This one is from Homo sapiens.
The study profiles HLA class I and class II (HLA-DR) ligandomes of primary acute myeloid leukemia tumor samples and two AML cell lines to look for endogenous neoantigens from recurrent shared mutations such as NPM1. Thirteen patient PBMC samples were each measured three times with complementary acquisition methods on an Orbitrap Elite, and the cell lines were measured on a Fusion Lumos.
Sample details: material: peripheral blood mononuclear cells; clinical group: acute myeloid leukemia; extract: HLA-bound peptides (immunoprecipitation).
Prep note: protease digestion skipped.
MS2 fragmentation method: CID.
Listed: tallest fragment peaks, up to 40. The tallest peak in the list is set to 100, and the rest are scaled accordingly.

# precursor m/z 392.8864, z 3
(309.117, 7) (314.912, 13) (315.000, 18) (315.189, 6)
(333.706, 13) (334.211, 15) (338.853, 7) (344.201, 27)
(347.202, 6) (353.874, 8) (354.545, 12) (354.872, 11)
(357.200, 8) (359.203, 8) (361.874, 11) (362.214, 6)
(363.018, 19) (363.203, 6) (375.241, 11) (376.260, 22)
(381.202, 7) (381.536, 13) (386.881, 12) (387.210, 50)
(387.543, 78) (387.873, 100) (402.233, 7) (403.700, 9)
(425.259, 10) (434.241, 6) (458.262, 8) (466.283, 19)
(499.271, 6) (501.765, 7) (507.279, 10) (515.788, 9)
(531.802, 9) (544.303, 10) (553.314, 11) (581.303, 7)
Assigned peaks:
- y3 +IHR, 425.259
- y4 +Q, 553.314
- y5++ +I, 333.706
- y6++ +H, 402.233
- y7++ +K, 466.283
- y8++ +M, 531.802
- y8+++, 354.872
- b8++, 501.765
- precursor-H2O+++, 386.881
- precursor-NH3+++, 387.210
Putative peptide: NMKHIQIHR (99%)
PTMs: none
Theoretical neutral mass: 1175.6346 Da
Mass error: +2.4 ppm
Matched intensity: 24%
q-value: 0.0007
Protein: Small subunit processome component 20 homolog (UTP20, O75691)
Location: 1577-1585
Order taken from the database: I7-H8